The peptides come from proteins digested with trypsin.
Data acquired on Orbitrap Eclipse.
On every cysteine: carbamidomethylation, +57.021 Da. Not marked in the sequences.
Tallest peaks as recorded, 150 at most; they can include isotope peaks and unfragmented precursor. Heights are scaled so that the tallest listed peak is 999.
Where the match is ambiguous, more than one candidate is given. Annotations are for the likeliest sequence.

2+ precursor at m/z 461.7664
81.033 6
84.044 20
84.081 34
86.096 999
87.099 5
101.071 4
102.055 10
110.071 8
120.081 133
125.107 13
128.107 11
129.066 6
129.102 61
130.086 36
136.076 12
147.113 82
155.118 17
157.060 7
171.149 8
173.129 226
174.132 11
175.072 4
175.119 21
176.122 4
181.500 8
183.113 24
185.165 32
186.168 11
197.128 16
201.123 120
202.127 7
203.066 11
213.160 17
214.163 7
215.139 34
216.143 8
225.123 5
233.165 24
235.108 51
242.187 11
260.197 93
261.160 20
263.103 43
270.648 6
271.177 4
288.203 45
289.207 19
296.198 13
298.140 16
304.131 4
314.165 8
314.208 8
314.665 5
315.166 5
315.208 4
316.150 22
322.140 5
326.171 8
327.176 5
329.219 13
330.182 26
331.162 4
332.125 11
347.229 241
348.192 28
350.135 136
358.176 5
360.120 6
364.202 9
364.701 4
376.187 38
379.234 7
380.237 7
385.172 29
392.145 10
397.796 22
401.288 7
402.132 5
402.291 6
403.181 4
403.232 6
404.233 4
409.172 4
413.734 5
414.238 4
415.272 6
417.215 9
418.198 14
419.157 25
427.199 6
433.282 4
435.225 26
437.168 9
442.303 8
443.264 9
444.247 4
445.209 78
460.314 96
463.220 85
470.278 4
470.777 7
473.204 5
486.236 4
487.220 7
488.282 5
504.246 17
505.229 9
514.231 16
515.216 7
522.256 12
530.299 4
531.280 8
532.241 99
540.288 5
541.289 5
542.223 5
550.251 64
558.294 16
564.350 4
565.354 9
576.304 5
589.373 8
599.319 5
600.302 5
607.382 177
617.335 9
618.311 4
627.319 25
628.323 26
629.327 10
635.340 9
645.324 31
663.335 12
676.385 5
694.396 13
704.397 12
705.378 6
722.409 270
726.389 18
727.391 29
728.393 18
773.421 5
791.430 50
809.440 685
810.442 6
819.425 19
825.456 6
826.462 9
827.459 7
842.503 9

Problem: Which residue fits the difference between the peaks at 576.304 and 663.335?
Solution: Subtraction gives 87.031, which matches the residue mass of serine (S) (87.032).

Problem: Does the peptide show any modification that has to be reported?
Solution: No modification to report.

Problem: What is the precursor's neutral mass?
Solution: 921.518 Da. Working: subtract the proton mass 1.00728 from the m/z, then multiply by 2.

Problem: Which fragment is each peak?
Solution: y1 +K (147.113), y2 +L (260.197), y3 +S (347.229), y5 +FL (607.382), y6 +D (722.409), y7 +S (809.440), b2 +IS (201.123), b3 +D (316.150), b5 +FL (576.304), b6 +S (663.335), y1-H2O (129.102), y1-NH3 (130.086), y2-H2O (242.187), y3-H2O (329.219), y4-H2O (442.303), y5-H2O (589.373), y6-H2O (704.397), y6-NH3 (705.378), y7-H2O (791.430), b2-H2O (183.113), b3-H2O (298.140), b4-H2O (445.209), b5-H2O (558.294), b6-H2O (645.324), a2 (173.129), a6 (635.340), int. SD-CO (175.072), int. SD (203.066), int. FL-CO (233.165), int. DF-CO (235.108), int. FL (261.160), int. DF (263.103), int. LSL-H2O (296.198), int. LSL (314.208), int. FLS-H2O (330.182), int. SDF-H2O (332.125), int. FLS (348.192), int. SDF (350.135), int. DFL (376.187), int. SDFL (463.220), K-NH3 immonium (84.081), L/I immonium (86.096), F immonium (120.081), L/I immonium isotope (87.099), a2 isotope (174.132), b2 isotope (202.127), y7 isotope (810.442)

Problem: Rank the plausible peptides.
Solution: ISDFLSLK [99%]
Apparently also in the isolation window: ELTVLVVSHDLR (3+), giving y1 (175.119), y2 (288.203), y3 (403.232), y4 (540.288), y5 (627.319), y6 (726.389), y7 (825.456)